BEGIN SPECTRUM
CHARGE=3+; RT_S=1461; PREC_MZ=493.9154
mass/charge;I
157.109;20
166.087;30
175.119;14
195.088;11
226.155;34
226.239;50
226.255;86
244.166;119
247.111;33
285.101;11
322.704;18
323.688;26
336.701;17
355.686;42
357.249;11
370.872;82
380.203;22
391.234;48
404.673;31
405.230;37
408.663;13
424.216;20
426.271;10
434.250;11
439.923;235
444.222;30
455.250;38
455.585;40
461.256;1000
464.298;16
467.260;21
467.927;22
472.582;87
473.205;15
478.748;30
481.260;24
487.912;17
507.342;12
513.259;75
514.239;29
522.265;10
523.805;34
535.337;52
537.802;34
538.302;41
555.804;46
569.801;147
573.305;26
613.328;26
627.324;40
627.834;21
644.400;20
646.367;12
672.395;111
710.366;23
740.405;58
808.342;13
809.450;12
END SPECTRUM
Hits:
1. RPPLAHHM(ox)S(ph)LPK (near certain, 99%)
PTMs: oxidation on M8 and phosphorylation on S9
Chemical formula: C62H103N20O18PS
Calculated monoisotopic mass: 1478.7218 Da
Mass error: +1.8 ppm
Backbone bonds with an ion: 7 of 11
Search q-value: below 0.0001
Measured neutral mass: 1478.724 Da
Peak assignments:
  226.155 y2-H2O
  244.166 y2
  285.101 internal HM(ox)
  336.701 b6^2
  355.686 y6-H3PO4^2
  357.249 y3
  404.673 y6^2
  405.230 b7^2
  424.216 y7-H3PO4^2
  426.271 y4-H3PO4
  461.256 precursor-H3PO4^3
  464.298 b4
  472.582 precursor-CH4SO^3
  473.205 y7^2
  478.748 b8^2
  487.912 precursor-H2O^3
  507.342 a5
  513.259 b9-H3PO4^2
  535.337 b5
  569.801 b10-H3PO4^2
  573.305 y5-H3PO4
  613.328 y11-H3PO4^2
  644.400 a6
  672.395 b6
  710.366 y6-H3PO4
  808.342 y6
  809.450 b7

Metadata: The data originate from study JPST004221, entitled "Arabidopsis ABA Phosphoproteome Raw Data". The sample is from Arabidopsis thaliana. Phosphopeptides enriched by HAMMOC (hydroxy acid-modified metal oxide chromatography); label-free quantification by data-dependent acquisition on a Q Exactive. The protease used was trypsin. Fragmentation was carried out by HCD, with Q Exactive as the instrument.